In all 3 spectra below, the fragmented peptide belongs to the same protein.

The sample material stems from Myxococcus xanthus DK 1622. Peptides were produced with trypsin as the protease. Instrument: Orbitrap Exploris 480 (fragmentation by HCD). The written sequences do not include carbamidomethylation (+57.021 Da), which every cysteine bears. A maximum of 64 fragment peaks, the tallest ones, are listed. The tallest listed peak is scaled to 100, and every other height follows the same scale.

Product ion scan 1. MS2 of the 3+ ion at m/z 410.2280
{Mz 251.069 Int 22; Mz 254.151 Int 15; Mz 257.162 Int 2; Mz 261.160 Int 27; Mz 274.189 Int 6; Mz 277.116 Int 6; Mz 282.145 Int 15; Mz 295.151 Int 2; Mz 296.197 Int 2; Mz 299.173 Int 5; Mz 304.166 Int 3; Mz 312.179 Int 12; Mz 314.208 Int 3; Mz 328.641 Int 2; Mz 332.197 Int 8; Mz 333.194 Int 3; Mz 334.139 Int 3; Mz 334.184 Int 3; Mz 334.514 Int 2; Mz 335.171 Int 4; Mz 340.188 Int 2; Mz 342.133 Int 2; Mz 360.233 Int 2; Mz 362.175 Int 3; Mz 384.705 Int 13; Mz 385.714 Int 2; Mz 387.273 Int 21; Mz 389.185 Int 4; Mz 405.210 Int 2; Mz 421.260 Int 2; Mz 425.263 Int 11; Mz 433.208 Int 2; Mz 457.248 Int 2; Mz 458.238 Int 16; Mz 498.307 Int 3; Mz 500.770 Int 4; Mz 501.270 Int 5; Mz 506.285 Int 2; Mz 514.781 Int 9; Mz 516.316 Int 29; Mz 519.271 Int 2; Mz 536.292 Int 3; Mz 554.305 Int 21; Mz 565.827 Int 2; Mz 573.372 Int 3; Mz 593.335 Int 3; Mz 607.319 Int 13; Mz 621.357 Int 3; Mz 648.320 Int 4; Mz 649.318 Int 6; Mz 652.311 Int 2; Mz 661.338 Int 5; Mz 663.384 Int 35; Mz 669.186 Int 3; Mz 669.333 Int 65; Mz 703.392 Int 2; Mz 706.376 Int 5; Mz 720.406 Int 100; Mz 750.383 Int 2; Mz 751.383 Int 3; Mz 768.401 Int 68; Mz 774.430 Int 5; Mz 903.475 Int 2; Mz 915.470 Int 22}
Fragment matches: 312.179 -> y2+ +HR; 425.263 -> y3+ +I; 554.305 -> y4+ +E; 669.333 -> y5+ +D; 335.171 -> y5++; 768.401 -> y6+ +V; 384.705 -> y6++; 915.470 -> y7+ +F; 458.238 -> y7++; 514.781 -> y8++ +L; 314.208 -> b3+ +TVL; 295.151 -> y2-NH3+; 536.292 -> y4-H2O+; 652.311 -> y5-NH3+; 296.197 -> b3-H2O+; 362.175 -> FVD internal
Ranked matches:
1) TVLFVDEIHR - 99%

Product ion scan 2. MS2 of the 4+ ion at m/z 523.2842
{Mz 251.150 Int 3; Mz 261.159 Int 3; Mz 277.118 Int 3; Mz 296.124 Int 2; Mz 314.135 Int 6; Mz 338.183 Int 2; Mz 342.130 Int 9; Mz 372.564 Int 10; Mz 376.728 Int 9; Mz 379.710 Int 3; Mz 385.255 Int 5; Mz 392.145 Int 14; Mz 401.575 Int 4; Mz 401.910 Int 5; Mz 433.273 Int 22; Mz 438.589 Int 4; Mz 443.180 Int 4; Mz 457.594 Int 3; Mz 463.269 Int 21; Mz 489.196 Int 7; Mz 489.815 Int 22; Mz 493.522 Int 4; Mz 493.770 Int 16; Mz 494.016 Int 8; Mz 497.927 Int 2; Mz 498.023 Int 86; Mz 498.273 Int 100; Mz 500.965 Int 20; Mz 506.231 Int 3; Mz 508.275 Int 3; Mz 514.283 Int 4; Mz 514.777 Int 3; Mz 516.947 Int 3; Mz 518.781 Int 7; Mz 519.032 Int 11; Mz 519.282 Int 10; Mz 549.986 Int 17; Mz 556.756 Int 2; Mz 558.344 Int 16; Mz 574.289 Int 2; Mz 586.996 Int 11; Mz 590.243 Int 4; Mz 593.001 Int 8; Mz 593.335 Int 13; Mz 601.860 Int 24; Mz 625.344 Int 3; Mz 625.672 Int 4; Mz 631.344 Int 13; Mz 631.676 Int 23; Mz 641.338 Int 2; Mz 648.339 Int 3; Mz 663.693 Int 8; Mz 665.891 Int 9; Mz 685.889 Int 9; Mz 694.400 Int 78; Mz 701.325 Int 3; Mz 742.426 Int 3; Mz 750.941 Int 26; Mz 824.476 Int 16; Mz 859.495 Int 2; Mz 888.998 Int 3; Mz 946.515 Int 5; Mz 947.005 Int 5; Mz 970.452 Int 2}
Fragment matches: 385.255 -> y3+ +PLR; 376.728 -> y7++; 433.273 -> y8++ +L; 489.815 -> y9++ +L; 558.344 -> y10++ +H; 372.564 -> y10+++; 601.860 -> y11++ +S; 401.575 -> y11+++; 665.891 -> y12++ +Q; 694.400 -> y13++ +G; 463.269 -> y13+++; 750.941 -> y14++ +I; 500.965 -> y14+++; 824.476 -> y15++ +F; 549.986 -> y15+++; 888.998 -> y16++ +E; 593.001 -> y16+++; 946.515 -> y17++ +D; 631.344 -> y17+++; 663.693 -> y18+++ +P; 498.023 -> y18++++; 314.135 -> b3+ +TPD; 443.180 -> b4+ +E; 590.243 -> b5+ +F; 556.756 -> b10++; 685.889 -> y13-NH3++; 742.426 -> y14-NH3++; 296.124 -> b3-H2O+; 518.781 -> p-H2O++++; 519.032 -> p-NH3++++; 251.150 -> HL internal; 261.159 -> FI internal; 277.118 -> EF internal; 338.183 -> SHL internal; 342.130 -> PDE internal; 392.145 -> DEF internal; 489.196 -> PDEF internal; 401.910 -> y11+++ isotope; 498.273 -> y18++++ isotope; 519.282 -> p-NH3++++ isotope; 593.335 -> y16+++ isotope; 631.676 -> y17+++ isotope
Ranked matches:
1) TPDEFIGQSHLLGPGRPLR - 99%

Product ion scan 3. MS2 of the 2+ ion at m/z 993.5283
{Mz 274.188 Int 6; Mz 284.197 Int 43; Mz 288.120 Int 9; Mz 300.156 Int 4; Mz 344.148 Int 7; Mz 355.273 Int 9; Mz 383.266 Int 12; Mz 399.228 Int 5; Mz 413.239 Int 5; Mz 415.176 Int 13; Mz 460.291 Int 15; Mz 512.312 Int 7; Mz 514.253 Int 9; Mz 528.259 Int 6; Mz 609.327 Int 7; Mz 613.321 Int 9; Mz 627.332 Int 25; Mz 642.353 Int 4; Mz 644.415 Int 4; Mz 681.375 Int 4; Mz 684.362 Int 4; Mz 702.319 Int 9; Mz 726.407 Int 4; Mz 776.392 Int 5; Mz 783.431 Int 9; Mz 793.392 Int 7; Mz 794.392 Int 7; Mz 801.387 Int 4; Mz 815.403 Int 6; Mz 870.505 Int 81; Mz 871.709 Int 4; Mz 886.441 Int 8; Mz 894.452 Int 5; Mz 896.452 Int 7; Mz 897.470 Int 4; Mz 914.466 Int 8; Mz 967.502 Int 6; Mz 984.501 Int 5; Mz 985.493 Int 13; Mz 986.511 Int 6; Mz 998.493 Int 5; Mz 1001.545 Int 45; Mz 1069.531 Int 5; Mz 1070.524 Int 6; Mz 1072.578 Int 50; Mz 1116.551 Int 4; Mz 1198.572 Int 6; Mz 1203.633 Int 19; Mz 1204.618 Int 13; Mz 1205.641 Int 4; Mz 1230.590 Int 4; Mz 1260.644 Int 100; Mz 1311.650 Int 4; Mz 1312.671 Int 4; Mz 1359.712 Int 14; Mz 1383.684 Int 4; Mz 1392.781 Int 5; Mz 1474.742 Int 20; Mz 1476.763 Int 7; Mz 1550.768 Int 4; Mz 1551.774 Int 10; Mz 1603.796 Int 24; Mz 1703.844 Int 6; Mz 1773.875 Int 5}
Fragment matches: 274.188 -> y2+ +VR; 460.291 -> y4+ +SV; 644.415 -> y6+ +AI; 870.505 -> y8+ +PE; 1001.545 -> y9+ +M; 1072.578 -> y10+ +A; 1203.633 -> y11+ +M; 1260.644 -> y12+ +G; 1359.712 -> y13+ +V; 1474.742 -> y14+ +D; 1603.796 -> y15+ +E; 1773.875 -> y17+ +AV; 284.197 -> b3+ +VIA; 383.266 -> b4+ +V; 512.312 -> b5+ +E; 627.332 -> b6+ +D; 726.407 -> b7+ +V; 783.431 -> b8+ +G; 914.466 -> b9+ +M; 985.493 -> b10+ +A; 1116.551 -> b11+ +M; 793.392 -> y15-H2O++; 609.327 -> b6-H2O+; 896.452 -> b9-H2O+; 967.502 -> b10-H2O+; 355.273 -> a4+; 984.501 -> p-H2O++; 300.156 -> AVE internal; 344.148 -> VED internal; 413.239 -> IAVE internal
Ranked matches:
1) VIAVEDVGMAMPEAISVVR - 99%

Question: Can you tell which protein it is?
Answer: Replication-associated recombination protein A (MXAN_2846, Q1D8G6).

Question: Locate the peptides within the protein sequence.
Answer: TPDEFIGQSHLLGPGRPLR (28-46), TVLFVDEIHR (113-122), VIAVEDVGMAMPEAISVVR (297-315).

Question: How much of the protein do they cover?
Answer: The covered part amounts to 48 of 444 residues (11%).